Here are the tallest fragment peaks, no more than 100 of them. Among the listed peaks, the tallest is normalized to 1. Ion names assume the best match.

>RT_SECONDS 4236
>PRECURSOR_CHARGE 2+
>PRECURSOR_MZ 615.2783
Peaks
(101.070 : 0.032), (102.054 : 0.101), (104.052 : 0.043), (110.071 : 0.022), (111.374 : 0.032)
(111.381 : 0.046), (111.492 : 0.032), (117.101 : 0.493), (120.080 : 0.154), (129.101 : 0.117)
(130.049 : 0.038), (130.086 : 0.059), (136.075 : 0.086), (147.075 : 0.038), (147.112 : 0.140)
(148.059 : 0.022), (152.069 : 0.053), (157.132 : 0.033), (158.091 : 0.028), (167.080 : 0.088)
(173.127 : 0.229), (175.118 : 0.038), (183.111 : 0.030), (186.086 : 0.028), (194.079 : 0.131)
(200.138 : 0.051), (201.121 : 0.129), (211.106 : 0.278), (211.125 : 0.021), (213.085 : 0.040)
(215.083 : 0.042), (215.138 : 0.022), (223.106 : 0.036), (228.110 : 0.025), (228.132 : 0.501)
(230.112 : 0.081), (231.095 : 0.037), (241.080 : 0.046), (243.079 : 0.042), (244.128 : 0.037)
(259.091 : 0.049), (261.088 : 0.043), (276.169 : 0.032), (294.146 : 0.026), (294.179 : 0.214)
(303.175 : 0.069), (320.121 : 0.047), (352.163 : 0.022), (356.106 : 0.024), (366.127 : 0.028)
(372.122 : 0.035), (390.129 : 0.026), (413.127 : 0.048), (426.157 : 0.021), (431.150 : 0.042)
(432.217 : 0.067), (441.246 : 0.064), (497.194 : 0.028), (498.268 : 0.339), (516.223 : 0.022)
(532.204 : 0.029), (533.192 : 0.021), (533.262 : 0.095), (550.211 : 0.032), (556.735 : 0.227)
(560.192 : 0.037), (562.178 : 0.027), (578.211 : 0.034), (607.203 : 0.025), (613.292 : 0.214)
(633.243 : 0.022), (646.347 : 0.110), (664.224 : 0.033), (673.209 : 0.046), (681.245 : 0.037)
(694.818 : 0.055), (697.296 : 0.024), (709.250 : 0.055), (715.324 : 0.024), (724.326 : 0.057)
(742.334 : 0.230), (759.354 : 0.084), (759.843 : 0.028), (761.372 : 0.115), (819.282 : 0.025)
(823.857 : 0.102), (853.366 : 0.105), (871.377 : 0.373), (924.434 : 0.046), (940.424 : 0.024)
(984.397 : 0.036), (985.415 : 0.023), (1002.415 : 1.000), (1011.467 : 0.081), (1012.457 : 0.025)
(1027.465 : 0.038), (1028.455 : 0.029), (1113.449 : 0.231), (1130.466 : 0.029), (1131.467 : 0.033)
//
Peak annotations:
| m/z | ion |
|---|---|
| 147.112 | y1 |
| 294.179 | y2 |
| 441.246 | y3 |
| 498.268 | y4 |
| 613.292 | y5 |
| 742.334 | y6 |
| 871.377 | y7 |
| 1002.415 | y8 |
| 1130.466 | y9 |
| 228.132 | b2 |
| 129.101 | y1-18 |
| 130.086 | y1-17 |
| 276.169 | y2-18 |
| 724.326 | y6-18 |
| 853.366 | y7-18 |
| 984.397 | y8-18 |
| 1113.449 | y9-17 |
| 556.735 | y9-18^2 |
| 211.106 | b2-17 |
| 200.138 | a2 |
| 231.095 | internal EE-28 |
| 241.080 | internal EE-18 |
| 243.079 | internal ME-18 |
| 259.091 | internal EE |
| 261.088 | internal ME |
| 320.121 | internal DGF |
| 352.163 | internal GFF |
| 372.122 | internal MEE-18 |
| 390.129 | internal MEE |
| 101.070 | imm Q |
| 102.054 | imm E |
| 104.052 | imm M |
| 120.080 | imm F |
| 1131.467 | y9+i |
Ranked matches:
* VQMEEDGFFK, probability 99%
Error: -1.1 ppm
Backbone bonds with an ion: 9 of 9
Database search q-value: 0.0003
Taxon: Blautia producta
Order not shown by the fragments: none

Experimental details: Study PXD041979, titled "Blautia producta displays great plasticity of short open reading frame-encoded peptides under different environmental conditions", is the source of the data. The sample originates from Blautia producta ATCC 27340 = DSM 2950. The enzyme used for digestion was trypsin. The data were collected using HCD fragmentation.